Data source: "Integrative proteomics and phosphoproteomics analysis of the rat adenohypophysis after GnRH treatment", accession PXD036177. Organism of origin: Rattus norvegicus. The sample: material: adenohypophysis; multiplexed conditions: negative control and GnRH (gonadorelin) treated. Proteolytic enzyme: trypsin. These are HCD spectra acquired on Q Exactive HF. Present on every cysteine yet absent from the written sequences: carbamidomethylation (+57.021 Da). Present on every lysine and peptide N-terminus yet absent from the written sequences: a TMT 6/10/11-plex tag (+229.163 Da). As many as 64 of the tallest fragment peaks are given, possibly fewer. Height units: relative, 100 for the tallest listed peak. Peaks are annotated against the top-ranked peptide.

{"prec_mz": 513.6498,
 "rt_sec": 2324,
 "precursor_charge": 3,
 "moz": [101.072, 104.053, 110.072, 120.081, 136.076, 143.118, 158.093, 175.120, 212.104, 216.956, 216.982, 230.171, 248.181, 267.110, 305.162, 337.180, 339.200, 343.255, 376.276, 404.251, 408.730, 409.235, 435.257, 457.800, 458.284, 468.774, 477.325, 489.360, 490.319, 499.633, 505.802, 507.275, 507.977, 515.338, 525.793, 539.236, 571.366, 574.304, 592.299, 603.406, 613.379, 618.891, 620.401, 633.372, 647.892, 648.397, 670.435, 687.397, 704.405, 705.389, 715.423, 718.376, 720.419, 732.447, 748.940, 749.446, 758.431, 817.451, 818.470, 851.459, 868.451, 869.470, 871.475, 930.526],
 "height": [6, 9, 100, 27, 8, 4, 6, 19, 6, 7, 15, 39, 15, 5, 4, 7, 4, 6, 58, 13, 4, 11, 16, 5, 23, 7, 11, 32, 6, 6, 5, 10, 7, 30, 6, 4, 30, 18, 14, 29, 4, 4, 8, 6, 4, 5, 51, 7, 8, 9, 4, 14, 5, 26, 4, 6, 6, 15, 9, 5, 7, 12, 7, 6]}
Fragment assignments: 376.28 y1 +K, 489.36 y2 +L, 603.41 y3 +N, 732.45 y4 +E, 435.26 y5++ +H, 343.26 b1 +L, 458.28 b2 +D, 571.37 b3 +I, 670.44 b4 +V, 404.25 b5++ +H, 468.77 b6++ +E, 525.79 b7++ +N, 715.42 y4-NH3, 507.98 precursor-NH3+++, 267.11 HE internal, 110.07 imm H, 230.17 intact tag
Putative peptide: LDIVHENLK, probability 0.99
Mods: only the fixed ones | Chemical formula: C64[13C]8H121N15[15N]2O19 | Monoisotopic mass: 1537.9234 Da | Precursor mass error: +2.7 ppm | Share of listed intensity explained: 52% | Bond coverage: 8 of 8 | Protein match: Cyclin-dependent kinase 17 (Cdk17, O35831) | Neutral mass: 1537.928 Da | Residues whose order the peaks leave open: none